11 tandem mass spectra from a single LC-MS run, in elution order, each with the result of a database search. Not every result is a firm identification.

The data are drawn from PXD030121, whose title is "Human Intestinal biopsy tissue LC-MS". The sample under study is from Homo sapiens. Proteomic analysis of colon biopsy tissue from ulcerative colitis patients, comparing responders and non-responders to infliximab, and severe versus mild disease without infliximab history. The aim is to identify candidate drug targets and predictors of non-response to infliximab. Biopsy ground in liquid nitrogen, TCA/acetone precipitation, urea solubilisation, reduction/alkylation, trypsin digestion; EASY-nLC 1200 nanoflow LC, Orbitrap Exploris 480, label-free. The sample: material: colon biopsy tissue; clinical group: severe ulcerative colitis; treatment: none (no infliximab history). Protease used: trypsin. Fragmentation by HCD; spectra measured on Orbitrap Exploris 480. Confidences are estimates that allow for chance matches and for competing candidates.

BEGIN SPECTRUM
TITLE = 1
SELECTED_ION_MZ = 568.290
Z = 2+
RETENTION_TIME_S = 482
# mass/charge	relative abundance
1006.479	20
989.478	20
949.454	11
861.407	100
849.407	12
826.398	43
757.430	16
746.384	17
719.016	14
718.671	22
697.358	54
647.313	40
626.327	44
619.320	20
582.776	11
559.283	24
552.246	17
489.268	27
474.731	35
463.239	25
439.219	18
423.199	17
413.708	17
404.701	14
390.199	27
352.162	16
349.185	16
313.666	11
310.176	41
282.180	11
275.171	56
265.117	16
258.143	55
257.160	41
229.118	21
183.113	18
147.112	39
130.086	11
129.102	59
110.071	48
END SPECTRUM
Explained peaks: {"y(1)": 147.112, "y(2)": 275.171, "y(3)": 390.199, "y(4)": 489.268, "y(5)": 626.327, "y(5)^2": 313.666, "y(6)": 697.358, "y(6)^2": 349.185, "y(7)": 826.398, "y(7)^2": 413.708, "y(8)^2": 463.239, "b(3)": 310.176, "b(4)": 439.219, "b(6)": 647.313, "b(7)": 746.384, "b(8)": 861.407, "b(9)": 989.478, "y(1)-H2O": 129.102, "y(1)-NH3": 130.086, "y(2)-H2O": 257.160, "y(2)-NH3": 258.143, "y(7)-H2O^2": 404.701, "a(2)": 183.113, "a(3)": 282.180, "a(6)": 619.320, "parent-H2O^2": 559.283, "int(VE)": 229.118, "int(HVD)": 352.162, "int(AHVD)": 423.199, "immonium H": 110.071}
Candidate: [Glu->pyro-Glu]-EVVEAHVDQK
Estimated confidence: 75%
Precursor neutral mass: 1134.565 Da

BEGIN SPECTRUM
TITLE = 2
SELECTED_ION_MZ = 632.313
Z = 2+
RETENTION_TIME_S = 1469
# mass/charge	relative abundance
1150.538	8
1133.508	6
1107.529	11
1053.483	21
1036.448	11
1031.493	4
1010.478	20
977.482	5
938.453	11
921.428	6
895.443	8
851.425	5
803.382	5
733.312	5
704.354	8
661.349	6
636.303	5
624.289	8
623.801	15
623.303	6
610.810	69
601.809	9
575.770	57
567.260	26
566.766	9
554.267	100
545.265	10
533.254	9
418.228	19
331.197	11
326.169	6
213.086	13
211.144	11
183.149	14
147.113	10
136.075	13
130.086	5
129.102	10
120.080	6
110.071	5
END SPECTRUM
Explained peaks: {"y(1)": 147.113, "y(3)": 331.197, "y(4)": 418.228, "y(5)": 533.254, "y(6)": 704.354, "y(7)": 851.425, "y(8)": 938.453, "y(9)": 1053.483, "y(10)": 1150.538, "y(10)^2": 575.770, "b(2)": 211.144, "b(3)": 326.169, "y(1)-H2O": 129.102, "y(1)-NH3": 130.086, "y(8)-NH3": 921.428, "y(9)-NH3": 1036.448, "y(10)-NH3": 1133.508, "y(10)-H2O^2": 566.766, "y(10)-NH3^2": 567.260, "a(2)": 183.149, "parent-H2O^2": 623.303, "parent-NH3^2": 623.801, "int(PD)": 213.086, "int(PDSFK[Carbamyl]D)": 733.312, "immonium F": 120.080}
Candidate: LPDSFK[Carbamyl]DSPSK
Estimated confidence: 90%
Mods: carbamylation on K6
Backbone bonds with an ion: 9 of 10
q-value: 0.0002
Species: Homo sapiens
Precursor neutral mass: 1262.611 Da

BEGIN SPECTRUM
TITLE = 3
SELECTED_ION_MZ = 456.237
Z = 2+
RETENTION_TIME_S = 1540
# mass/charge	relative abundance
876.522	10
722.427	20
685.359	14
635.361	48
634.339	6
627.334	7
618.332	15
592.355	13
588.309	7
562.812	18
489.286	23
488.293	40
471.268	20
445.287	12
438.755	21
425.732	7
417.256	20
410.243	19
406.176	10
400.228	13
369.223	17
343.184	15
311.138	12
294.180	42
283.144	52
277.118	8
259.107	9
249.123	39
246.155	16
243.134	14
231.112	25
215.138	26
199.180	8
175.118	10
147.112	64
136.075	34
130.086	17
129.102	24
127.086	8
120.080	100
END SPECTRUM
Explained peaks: {"y(1)": 175.118, "y(2)": 246.155, "y(3)": 417.256, "y(4)": 488.293, "y(5)": 635.361, "b(2)": 277.118, "y(3)-NH3": 400.228, "y(4)-NH3": 471.268, "y(5)-NH3": 618.332, "b(2)-H2O": 259.107, "b(3)-H2O": 406.176, "a(2)": 249.123, "immonium F": 120.080}
Candidate: EFFAK[Carbamyl]AR
Estimated confidence: 90%
Mods: carbamylation on K5
Backbone bonds with an ion: 5 of 6
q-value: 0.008
Species: Homo sapiens
Precursor neutral mass: 910.459 Da

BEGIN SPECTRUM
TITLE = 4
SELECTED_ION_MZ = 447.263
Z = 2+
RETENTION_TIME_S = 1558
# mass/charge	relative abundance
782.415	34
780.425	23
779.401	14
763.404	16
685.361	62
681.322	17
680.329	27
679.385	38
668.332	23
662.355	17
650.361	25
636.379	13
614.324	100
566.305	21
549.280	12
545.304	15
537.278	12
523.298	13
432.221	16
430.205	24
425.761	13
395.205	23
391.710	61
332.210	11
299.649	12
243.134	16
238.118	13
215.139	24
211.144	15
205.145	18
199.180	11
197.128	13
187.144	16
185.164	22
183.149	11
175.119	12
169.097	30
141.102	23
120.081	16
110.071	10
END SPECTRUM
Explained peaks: {"y(1)": 175.119, "y(3)": 395.205, "y(4)": 566.305, "y(5)": 679.385, "y(6)": 780.425, "b(2)": 215.139, "y(4)-NH3": 549.280, "y(5)-NH3": 662.355, "y(6)-NH3": 763.404, "b(2)-H2O": 197.128, "a(2)": 187.144}
Candidate: LTLK[Carbamyl]GYR
Estimated confidence: 90%
Mods: carbamylation on K4
Backbone bonds with an ion: 5 of 6
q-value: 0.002
Species: Homo sapiens
Precursor neutral mass: 892.511 Da

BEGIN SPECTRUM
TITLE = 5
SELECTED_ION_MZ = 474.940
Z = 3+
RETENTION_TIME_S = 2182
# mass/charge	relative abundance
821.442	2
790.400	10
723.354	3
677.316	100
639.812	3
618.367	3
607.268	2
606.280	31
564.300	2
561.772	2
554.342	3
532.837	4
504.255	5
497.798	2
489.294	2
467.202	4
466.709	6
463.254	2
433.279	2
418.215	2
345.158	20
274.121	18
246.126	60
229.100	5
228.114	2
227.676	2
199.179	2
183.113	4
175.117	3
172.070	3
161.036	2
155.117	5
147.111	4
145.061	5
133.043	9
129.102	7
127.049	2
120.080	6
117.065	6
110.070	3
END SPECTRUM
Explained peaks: {"y(1)": 147.111, "y(7)^2": 433.279, "y(8)^2": 497.798, "y(9)^2": 554.342, "b(2)": 145.061, "y(1)-H2O": 129.102, "y(8)-NH3^2": 489.294, "b(2)-H2O": 127.049, "a(2)": 117.065, "immonium H": 110.070}
Candidate: GSGNLEAIHIIK[Carbamyl]K
Estimated confidence: 35%
Precursor neutral mass: 1421.798 Da

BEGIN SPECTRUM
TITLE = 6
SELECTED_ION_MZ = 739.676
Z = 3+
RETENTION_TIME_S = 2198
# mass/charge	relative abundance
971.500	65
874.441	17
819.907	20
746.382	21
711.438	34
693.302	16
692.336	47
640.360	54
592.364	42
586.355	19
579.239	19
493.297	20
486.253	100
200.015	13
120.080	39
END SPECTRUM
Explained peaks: {"y(6)": 586.355, "y(7)": 746.382, "y(9)": 874.441, "y(10)": 971.500, "y(10)^2": 486.253, "y(16)^2": 692.336, "y(19)^2": 819.907, "b(6)": 579.239, "immonium F": 120.080}
Candidate: SSFGAEPSAPGGGGSPGAC[Carbamidomethyl]PALGTK
Estimated confidence: 90%
Mods: carbamidomethylation on C19
Backbone bonds with an ion: 6 of 24
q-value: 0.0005
Species: Homo sapiens
Precursor neutral mass: 2216.006 Da

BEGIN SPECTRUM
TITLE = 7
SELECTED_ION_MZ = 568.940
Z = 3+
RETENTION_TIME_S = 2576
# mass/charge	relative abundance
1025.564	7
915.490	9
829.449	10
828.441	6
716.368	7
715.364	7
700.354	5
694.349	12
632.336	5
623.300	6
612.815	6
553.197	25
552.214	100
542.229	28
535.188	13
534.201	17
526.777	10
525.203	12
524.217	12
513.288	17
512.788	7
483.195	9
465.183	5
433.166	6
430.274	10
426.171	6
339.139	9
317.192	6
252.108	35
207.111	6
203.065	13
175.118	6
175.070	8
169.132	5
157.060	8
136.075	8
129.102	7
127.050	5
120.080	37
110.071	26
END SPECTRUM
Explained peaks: {"y(1)": 175.118, "y(5)": 715.364, "y(6)": 828.441, "y(8)^2": 512.788, "b(2)": 203.065, "a(2)": 175.070, "immonium H": 110.071, "immonium F": 120.080, "y(8)^2 13C": 513.288, "y(5) 13C": 716.368, "y(6) 13C": 829.449}
Candidate: SDSFENPVLQQHFR via the M+1 peak
Estimated confidence: 50%
Precursor neutral mass: 1703.798 Da (M+1 peak)

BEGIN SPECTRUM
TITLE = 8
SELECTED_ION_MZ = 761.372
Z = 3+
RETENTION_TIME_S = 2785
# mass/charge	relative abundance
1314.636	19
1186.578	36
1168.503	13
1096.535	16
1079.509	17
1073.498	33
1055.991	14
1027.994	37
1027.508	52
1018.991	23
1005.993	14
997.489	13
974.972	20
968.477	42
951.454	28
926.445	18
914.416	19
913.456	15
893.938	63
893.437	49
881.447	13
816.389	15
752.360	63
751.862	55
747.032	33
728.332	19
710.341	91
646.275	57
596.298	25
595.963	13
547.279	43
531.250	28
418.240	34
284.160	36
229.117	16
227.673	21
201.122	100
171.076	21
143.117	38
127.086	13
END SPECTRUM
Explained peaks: {"y(4)": 418.240, "y(5)": 547.279, "y(6)": 710.341, "y(7)": 881.447, "y(8)": 968.477, "y(9)": 1096.535, "y(17)^2": 1027.508, "b(2)": 229.117, "b(6)": 728.332, "b(8)": 926.445, "b(9)": 1073.498, "b(10)": 1186.578, "b(11)": 1314.636, "y(8)-NH3": 951.454, "y(9)-NH3": 1079.509, "y(10)-H2O^2": 596.298, "y(17)-NH3^2": 1018.991, "a(2)": 201.122}
Candidate: DINDNRPTFLQSK[Carbamyl]YEGSVR
Estimated confidence: 90%
Mods: carbamylation on K13
Backbone bonds with an ion: 10 of 18
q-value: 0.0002
Species: Homo sapiens
Precursor neutral mass: 2281.094 Da

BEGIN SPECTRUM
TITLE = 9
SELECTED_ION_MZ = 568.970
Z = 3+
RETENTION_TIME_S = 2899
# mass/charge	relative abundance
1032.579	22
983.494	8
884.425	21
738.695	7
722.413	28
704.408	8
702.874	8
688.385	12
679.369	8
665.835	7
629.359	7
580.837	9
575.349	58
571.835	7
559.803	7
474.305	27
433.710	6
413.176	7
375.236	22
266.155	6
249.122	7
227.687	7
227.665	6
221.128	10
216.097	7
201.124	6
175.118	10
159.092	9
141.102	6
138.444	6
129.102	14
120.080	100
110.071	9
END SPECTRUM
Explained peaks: {"y(1)": 175.118, "y(3)": 375.236, "y(4)": 474.305, "y(5)": 575.349, "y(6)": 722.413, "y(9)": 1032.579, "y(10)^2": 580.837, "y(12)^2": 688.385, "b(8)": 884.425, "b(9)": 983.494, "b(12)^2": 665.835, "y(6)-H2O": 704.408, "y(10)-H2O^2": 571.835, "y(11)-NH3^2": 629.359, "b(4)-H2O": 413.176, "b(8)-H2O^2": 433.710, "int(TV)": 201.124, "int(TN)": 216.097, "int(FT-CO)": 221.128, "int(FT)": 249.122, "immonium F": 120.080}
Candidate: [Glu->pyro-Glu]-EAFTNKPNVFTVVTR
Estimated confidence: 70%
Precursor neutral mass: 1703.888 Da

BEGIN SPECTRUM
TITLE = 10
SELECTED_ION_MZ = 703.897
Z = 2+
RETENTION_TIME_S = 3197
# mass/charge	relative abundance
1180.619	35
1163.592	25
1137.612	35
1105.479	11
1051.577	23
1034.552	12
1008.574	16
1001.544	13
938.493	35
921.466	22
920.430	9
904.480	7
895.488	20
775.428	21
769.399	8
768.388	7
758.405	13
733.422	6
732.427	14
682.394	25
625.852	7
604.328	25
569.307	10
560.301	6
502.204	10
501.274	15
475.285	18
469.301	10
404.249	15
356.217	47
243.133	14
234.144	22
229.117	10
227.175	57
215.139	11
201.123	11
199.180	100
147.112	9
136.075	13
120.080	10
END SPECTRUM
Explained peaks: {"y(1)": 147.112, "y(2)": 234.144, "y(4)": 404.249, "y(5)": 475.285, "y(6)": 604.328, "y(7)": 775.428, "y(8)": 938.493, "y(9)": 1051.577, "y(10)": 1180.619, "b(2)": 227.175, "b(3)": 356.217, "b(4)": 469.301, "y(7)-NH3": 758.405, "y(8)-NH3": 921.466, "y(9)-NH3": 1034.552, "y(10)-NH3": 1163.592, "a(2)": 199.180, "int(IS)": 201.123, "int(IE-CO)": 215.139, "int(IE)": 243.133, "immonium Y": 136.075}
Candidate: LIELYK[Carbamyl]EAGISK
Estimated confidence: 90%
Mods: carbamylation on K6
Backbone bonds with an ion: 9 of 11
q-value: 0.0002
Species: Homo sapiens
Precursor neutral mass: 1405.779 Da

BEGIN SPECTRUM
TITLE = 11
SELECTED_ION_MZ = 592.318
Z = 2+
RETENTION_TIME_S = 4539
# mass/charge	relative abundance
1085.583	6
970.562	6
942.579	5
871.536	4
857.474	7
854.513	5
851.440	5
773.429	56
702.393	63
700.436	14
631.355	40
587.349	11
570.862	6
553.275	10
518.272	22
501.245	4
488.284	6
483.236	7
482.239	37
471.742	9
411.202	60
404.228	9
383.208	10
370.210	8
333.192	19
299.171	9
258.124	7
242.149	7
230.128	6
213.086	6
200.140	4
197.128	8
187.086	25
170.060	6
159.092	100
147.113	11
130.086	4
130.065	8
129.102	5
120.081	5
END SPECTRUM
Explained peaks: {"y(1)": 147.113, "y(2)": 333.192, "y(3)": 404.228, "y(4)": 518.272, "y(5)": 631.355, "y(6)": 702.393, "y(7)": 773.429, "b(3)": 411.202, "b(4)": 482.239, "b(5)": 553.275, "b(8)": 851.440, "y(1)-H2O": 129.102, "y(1)-NH3": 130.086, "y(4)-NH3": 501.245, "y(8)-NH3^2": 471.742, "a(2)": 197.128, "a(3)": 383.208, "int(WA-CO)": 230.128, "int(WA)": 258.124, "int(ALN)": 299.171, "int(AALN)": 370.210, "immonium W": 159.092}
Candidate: [Glu->pyro-Glu]-ELWAALNAWK
Estimated confidence: 75%
Precursor neutral mass: 1182.621 Da